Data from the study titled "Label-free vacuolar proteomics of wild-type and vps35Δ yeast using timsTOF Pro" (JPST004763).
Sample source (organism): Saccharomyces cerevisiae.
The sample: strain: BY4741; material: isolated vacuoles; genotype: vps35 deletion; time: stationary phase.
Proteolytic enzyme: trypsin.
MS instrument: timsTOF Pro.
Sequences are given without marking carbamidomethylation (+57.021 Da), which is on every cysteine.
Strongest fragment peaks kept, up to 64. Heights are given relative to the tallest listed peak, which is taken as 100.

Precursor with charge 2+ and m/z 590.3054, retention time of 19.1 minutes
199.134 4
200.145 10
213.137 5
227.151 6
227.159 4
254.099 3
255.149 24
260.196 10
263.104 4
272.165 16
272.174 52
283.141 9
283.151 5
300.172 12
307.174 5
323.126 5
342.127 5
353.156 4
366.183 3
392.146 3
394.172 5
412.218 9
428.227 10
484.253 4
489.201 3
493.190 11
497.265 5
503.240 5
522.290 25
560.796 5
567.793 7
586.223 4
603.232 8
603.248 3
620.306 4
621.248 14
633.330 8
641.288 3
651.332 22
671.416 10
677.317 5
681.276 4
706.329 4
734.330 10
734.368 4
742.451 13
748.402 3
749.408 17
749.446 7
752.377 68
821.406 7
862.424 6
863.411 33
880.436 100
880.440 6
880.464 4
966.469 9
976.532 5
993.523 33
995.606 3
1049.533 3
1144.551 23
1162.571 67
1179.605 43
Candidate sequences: {"WLQTEFDLK": "99%"}
Modified residues: none
Calculated mass: 1178.5972 Da
Error: -0.8 ppm
Explained intensity: 43%
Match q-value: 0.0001
Precursor neutral mass: 1178.596 Da
Order not shown by the fragments: F6-D7, L8-K9
Marked peaks: y2 (260.196), a2 (272.174), b2 (300.172), int(EFD) (392.146), b3 (428.227), int(TEFD) (493.190), y8++ (497.265), y4 (522.290), y5-H2O (633.330), b5-NH3 (641.288), y5 (651.332), y6-H2O (734.368), y6 (752.377), y7-H2O (862.424), y7-NH3 (863.411), y7 (880.440), y8 (993.523), parent (1179.605)